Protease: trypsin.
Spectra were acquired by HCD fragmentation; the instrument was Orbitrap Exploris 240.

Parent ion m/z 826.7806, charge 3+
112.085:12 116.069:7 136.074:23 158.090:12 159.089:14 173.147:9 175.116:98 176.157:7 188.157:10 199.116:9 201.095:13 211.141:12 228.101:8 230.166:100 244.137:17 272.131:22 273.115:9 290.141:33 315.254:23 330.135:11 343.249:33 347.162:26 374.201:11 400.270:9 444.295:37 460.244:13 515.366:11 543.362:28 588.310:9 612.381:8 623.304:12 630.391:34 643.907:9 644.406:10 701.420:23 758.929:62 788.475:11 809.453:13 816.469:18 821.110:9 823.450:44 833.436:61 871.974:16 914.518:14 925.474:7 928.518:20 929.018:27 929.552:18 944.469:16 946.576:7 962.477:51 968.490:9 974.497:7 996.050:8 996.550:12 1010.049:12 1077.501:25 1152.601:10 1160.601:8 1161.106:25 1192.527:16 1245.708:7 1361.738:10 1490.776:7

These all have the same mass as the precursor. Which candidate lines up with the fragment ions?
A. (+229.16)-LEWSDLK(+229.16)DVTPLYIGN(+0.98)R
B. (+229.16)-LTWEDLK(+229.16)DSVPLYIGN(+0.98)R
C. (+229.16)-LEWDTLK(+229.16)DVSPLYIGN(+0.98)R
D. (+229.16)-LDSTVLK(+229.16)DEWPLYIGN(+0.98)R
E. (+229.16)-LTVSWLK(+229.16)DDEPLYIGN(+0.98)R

E
Count of matched b and y ions: 11 for A, 13 for B, 11 for C, 11 for D and 23 for E.

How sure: 0.99
Peaks accounted for:
- immonium R-17, 112.085
- immonium Y, 136.074
- y1-17, 158.090
- immonium W, 159.089
- y1, 175.116
- internal PL, 211.141
- cleaved tag, 230.166
- y2-18, 272.131
- y2-17, 273.115
- y2, 290.141
- a1, 315.254
- y3-17, 330.135
- b1, 343.249
- y3, 347.162
- internal PLY, 374.201
- b2, 444.295
- y4, 460.244
- a3, 515.366
- b3, 543.362
- internal K(+229.16)DD, 588.310
- b4-18, 612.381
- y5, 623.304
- b4, 630.391
- b7^2, 643.907
- b7^2 M+1, 644.406
- b8^2, 701.420
- b9^2, 758.929
- a5, 788.475
- b5, 816.469
- p-17^3, 821.110
- b10^2, 823.450
- y7, 833.436
- b11^2, 871.974
- b12^2, 928.518
- b12^2 M+1, 929.018
- b6, 929.552
- y8-18, 944.469
- y8, 962.477
- y14^2, 968.490
- b13^2, 1010.049
- y9, 1077.501
- y10, 1192.527